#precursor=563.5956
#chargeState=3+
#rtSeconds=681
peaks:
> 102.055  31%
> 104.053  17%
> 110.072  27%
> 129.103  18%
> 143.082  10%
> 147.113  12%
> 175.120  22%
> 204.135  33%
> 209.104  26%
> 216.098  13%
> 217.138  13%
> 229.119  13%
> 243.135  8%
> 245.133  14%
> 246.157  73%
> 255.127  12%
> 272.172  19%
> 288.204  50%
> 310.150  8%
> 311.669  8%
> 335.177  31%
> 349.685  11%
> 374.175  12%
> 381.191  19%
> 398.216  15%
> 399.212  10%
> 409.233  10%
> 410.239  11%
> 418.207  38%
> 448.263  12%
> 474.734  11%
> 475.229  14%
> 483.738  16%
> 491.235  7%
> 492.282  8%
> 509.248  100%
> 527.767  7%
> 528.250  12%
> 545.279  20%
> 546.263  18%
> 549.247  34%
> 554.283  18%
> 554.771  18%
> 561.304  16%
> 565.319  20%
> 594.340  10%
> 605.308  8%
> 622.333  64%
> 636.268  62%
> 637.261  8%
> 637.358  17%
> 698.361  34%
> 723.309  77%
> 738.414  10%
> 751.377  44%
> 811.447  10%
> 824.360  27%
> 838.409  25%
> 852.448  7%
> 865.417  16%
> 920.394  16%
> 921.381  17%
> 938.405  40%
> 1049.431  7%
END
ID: HATAQLENTSSMGDAR (prob. 99%)
PTMs: none; Chemical formula: C66H109N23O27S; Precursor error: +3.9 ppm; Intensity explained: 57%; Backbone bonds with an ion: 12 of 15; Source protein: Large ribosomal subunit protein uL29 (rpmC, Q72CH2); Organism: Nitratidesulfovibrio vulgaris; Observed mass: 1687.765 Da
Peak labels: b_5 = 509.25; y_7 = 723.31; y_2 = 246.16; b_6 = 622.33; b_7 = 751.38; y_9 = 938.41; y_4 = 418.21; y_5 = 549.25; imm E = 102.06; imm H = 110.07; y_8 = 824.36; b_2 = 209.10; y_1 = 175.12; b_4 = 381.19; imm M = 104.05; y_9-NH3 = 921.38; b_8 = 865.42; b_9++ = 483.74; y_9-H2O = 920.39; b_9-NH3++ = 475.23; internal-NT = 216.10; b_5++ = 255.13; b_9-H2O++ = 474.73; a_6 = 594.34; b_6++ = 311.67; b_3 = 310.15; internal-LE = 243.14; b_6-NH3 = 605.31; b_5-H2O = 491.24; y_10-H2O = 1049.43
Likely co-fragmented peptide: AAATLHASDIR [z=2] - b_2 = 143.08; y_2 = 288.20; y_5 = 561.30; y_6 = 698.36; y_7 = 811.45; b_9 = 838.41

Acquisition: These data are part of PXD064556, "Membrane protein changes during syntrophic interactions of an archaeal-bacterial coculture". The study's record names Nitratidesulfovibrio vulgaris str. Hildenborough and Methanococcus maripaludis S2. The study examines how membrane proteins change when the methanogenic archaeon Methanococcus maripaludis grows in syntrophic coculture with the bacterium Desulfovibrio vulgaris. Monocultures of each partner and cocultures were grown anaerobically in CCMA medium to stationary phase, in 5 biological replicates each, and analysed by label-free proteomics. The enzyme used for digestion was trypsin. The spectra come from Orbitrap Exploris 480, and fragmentation was by HCD.